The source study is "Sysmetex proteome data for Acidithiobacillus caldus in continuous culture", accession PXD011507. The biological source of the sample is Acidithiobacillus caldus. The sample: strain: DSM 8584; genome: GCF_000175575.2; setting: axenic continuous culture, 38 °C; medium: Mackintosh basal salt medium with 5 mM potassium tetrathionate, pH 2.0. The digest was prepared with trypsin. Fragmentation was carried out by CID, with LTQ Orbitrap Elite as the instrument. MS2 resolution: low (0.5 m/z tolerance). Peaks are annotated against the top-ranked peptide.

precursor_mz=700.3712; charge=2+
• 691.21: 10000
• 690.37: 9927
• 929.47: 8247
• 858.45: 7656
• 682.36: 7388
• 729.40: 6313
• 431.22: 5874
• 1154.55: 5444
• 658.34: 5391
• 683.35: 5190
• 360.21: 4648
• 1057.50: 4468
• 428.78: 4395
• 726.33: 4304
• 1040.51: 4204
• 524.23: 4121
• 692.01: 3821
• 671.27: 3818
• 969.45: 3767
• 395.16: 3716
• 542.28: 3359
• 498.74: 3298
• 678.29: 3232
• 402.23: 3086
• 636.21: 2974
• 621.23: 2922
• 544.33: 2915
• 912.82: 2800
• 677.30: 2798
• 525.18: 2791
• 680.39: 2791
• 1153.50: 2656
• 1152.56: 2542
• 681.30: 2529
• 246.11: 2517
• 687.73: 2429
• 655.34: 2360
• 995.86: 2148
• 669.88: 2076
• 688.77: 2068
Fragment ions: 246.11 y2 +AR, 360.21 y3 +N, 431.22 y4 +A, 544.33 y5 +L, 658.34 y6 +N, 729.40 y7 +A, 858.45 y8 +E, 929.47 y9 +A, 1057.50 y10 +Q, 621.23 y12^2 +LA, 542.28 b6, 671.27 b7 +E, 969.45 b10 +ANL, 1040.51 b11 +A, 1154.55 b12 +N, 524.23 b6-H2O, 691.21 parent-H2O^2
Candidate sequences:
1. ASLAQAEANLANAR [secure]
Modifications: none
Monoisotopic mass: 1398.7215 Da
Mass error: +4.5 ppm
Matched intensity: 51%
Backbone bonds with an ion: 10 of 13
From protein: Efflux transporter periplasmic adaptor subunit (BAE27_14425, A0A1E7YJA6)
Species: Acidithiobacillus caldus
Observed mass: 1398.728 Da